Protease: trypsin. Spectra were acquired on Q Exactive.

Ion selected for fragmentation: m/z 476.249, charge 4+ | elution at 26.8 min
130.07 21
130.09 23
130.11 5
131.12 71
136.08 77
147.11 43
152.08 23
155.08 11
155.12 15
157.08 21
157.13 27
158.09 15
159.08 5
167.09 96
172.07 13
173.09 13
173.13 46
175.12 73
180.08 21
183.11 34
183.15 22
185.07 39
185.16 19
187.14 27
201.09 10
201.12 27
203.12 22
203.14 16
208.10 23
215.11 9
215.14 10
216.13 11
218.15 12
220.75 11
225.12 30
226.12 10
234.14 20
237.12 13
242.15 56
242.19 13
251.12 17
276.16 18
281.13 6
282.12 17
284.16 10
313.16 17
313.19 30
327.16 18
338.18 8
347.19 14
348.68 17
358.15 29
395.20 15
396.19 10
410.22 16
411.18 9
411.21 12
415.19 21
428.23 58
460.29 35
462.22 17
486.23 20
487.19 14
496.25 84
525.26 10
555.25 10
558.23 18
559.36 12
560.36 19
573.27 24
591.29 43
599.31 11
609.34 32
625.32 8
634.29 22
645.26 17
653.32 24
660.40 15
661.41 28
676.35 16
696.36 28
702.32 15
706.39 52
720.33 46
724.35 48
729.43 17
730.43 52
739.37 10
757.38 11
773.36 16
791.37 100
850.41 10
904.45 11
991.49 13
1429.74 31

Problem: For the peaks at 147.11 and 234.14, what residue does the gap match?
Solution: Gap of 87.03 observed, consistent with residue mass 87.03 for serine (S).

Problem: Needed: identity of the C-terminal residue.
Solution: K = lysine.

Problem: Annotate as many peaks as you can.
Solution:
ion	m/z
y1	147.11
y2	234.14
y3	428.23
y4	591.29
y5	720.33
y6	791.37
y6^2+	396.19
y7	904.45
y8	991.49
b2	242.15
b3	313.19
y1-NH3	130.09
y2-H2O	216.13
y3-H2O	410.22
y5-H2O	702.32
y6-H2O	773.36
b2-NH3	225.12
int(GGG)	172.07
int(EYH[Carbamidomethyl])	487.19
int(AEYH[Carbamidomethyl])	558.23
Imm-Y	136.08

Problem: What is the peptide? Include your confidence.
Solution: LQALKDGGGASLAEYH[Carbamidomethyl]SK [high]

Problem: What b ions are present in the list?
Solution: b2 and b3.

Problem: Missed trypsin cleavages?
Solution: The chain stayed uncut after K5, which makes 1.

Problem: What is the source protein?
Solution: Apolipoprotein A-I (APOA1, A0A9L0RR06), residues 186 to 203.

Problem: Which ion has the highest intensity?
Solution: m/z: 791.37 | Ion: y6 | Description: the last 6 residues (AEYHSK), charge 1+